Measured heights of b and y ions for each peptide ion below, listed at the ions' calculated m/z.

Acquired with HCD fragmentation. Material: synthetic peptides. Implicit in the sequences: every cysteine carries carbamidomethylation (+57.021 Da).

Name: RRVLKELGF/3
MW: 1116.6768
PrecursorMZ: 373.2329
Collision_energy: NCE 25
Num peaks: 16
157.108 1 b2(2+)
166.086 40 y1
206.643 1 b3(2+)
223.108 19 y2
263.185 1 b4(2+)
313.210 1 b2
327.232 7 b5(2+)
336.192 1 y3
391.753 27 b6(2+)
403.245 1 y7(2+)
448.295 35 b7(2+)
476.806 100 b8(2+)
525.362 1 b4
593.329 1 y5
653.457 1 b5
782.500 1 b6

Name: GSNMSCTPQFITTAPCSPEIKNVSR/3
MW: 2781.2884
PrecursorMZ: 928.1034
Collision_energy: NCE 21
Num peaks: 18
259.104 22 b3
390.144 12 b4
477.176 9 b5
637.207 5 b6
643.830 27 y11(2+)
679.348 7 y12(2+)
729.872 7 y13(2+)
738.255 14 b7
780.396 22 y14(2+)
836.938 8 y15(2+)
963.366 4 b9
1023.028 100 y18(2+)
1073.552 34 y19(2+)
1153.567 41 y20(2+)
1197.083 66 y21(2+)
1262.603 10 y22(2+)
1286.652 9 y11
1496.651 5 b14

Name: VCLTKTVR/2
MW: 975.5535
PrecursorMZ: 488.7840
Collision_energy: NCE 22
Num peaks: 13
175.119 8 y1
260.106 61 b2
359.235 13 y6(2+)
373.190 13 b3
375.235 11 y3
439.250 96 y7(2+)
474.238 7 b4
503.330 16 y4
604.378 51 y5
703.381 1 b6
717.462 100 y6
802.449 4 b7
877.492 11 y7

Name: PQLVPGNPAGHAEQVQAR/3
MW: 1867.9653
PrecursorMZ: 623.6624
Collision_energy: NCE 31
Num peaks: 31
175.119 4 y1
226.119 51 b2
246.156 2 y2
339.203 42 b3
374.215 3 y3
438.271 14 b4
469.744 5 y8(2+)
473.283 2 y4
498.254 4 y9(2+)
533.773 1 y10(2+)
534.783 1 b11(2+)
570.301 1 b12(2+)
582.299 22 y11(2+)
601.342 4 y5
634.823 1 b13(2+)
639.321 5 y12(2+)
667.832 5 y13(2+)
698.852 1 b14(2+)
706.388 4 b7
716.358 100 y14(2+)
730.384 7 y6
765.892 15 y15(2+)
801.421 11 y7
822.434 6 y16(2+)
886.464 1 y17(2+)
938.480 4 y8
995.502 8 y9
1066.539 2 y10
1163.592 7 y11
1334.656 1 y13
1431.709 2 y14

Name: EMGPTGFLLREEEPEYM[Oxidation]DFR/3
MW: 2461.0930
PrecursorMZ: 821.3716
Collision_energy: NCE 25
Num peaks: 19
175.119 6 y1
261.090 16 b2
318.112 10 b3
322.187 43 y2
487.208 100 y7(2+)
584.250 9 y4
747.313 11 y5
758.822 24 y11(2+)
793.880 25 b14(2+)
815.364 46 y12(2+)
871.906 49 y13(2+)
876.356 10 y6
945.441 29 y14(2+)
973.408 86 y7
973.951 66 y15(2+)
1024.475 17 y16(2+)
1073.001 17 y17(2+)
1101.512 97 y18(2+)
1489.699 7 b13

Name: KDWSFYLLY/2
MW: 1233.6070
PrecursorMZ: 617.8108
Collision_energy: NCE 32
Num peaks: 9
182.081 84 y1
244.129 7 b2
295.165 38 y2
430.208 5 b3
517.241 3 b4
664.309 29 b5
827.372 80 b6
940.456 100 b7
1053.540 24 b8

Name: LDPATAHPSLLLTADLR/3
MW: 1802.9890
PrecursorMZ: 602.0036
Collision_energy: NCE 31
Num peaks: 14
175.119 12 y1
229.118 34 b2
288.203 100 y2
474.267 16 y4
549.830 19 y10(2+)
575.315 47 y5
688.399 38 y6
704.401 29 y13(2+)
739.920 34 y14(2+)
788.446 81 y15(2+)
801.483 17 y7
1001.599 11 y9
1003.521 12 b10
1098.652 66 y10

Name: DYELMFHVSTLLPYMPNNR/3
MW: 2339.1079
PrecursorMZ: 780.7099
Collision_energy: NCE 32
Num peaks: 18
175.119 7 y1
250.632 1 y4(2+)
279.098 5 b2
408.140 7 b3
446.211 24 y7(2+)
500.258 34 y4
502.753 2 y8(2+)
521.224 3 b4
631.298 21 y5
794.361 16 y6
891.414 100 y7
936.392 5 b7
1004.498 6 y8
1035.460 10 b8
1122.492 4 b9
1223.540 5 b10
1336.624 8 b11
1449.708 8 b12